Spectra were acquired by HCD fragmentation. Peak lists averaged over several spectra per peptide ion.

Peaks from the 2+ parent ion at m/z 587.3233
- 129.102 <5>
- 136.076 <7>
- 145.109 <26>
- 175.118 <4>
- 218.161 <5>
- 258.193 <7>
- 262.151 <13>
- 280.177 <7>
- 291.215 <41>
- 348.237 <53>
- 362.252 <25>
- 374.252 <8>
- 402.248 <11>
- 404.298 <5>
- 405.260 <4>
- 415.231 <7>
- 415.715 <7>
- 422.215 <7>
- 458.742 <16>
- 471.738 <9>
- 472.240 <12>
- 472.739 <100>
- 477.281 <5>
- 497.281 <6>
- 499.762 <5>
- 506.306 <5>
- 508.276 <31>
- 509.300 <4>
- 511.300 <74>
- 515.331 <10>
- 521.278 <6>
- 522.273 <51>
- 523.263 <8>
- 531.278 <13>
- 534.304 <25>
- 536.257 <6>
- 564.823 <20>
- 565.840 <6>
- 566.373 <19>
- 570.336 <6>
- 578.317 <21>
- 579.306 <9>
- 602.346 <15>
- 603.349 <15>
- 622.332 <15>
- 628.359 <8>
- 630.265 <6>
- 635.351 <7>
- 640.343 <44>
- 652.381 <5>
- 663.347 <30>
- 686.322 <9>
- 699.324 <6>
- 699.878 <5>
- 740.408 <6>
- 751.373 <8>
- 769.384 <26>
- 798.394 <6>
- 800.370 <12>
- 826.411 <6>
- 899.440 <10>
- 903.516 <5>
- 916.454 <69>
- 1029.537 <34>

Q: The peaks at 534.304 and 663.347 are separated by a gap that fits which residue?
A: It works out to 129.043, which fits glutamate (E) (residue mass 129.043).

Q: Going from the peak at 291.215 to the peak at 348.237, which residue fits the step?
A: Gap: 57.022 | Match: glycine (G) | Residue mass: 57.021

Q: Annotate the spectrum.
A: 136.076 (Y immonium), 145.109 (whole tag), 258.193 (b1), 291.215 (y1), 348.237 (y2), 405.260 (b2), 506.306 (a3), 511.300 (y3), 534.304 (b3), 578.317 (precursor-H2O^2+), 622.332 (y4-H2O), 635.351 (a4), 640.343 (y4), 663.347 (b4), 751.373 (y5-H2O), 769.384 (y5), 826.411 (b5), 916.454 (y6)

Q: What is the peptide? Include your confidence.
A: {"(itraq4)-IFEEYGK(itraq4)": 0.99}

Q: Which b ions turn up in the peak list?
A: b1, b2, b3, b4 and b5.

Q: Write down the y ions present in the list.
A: y1, y2, y3, y4, y5 and y6.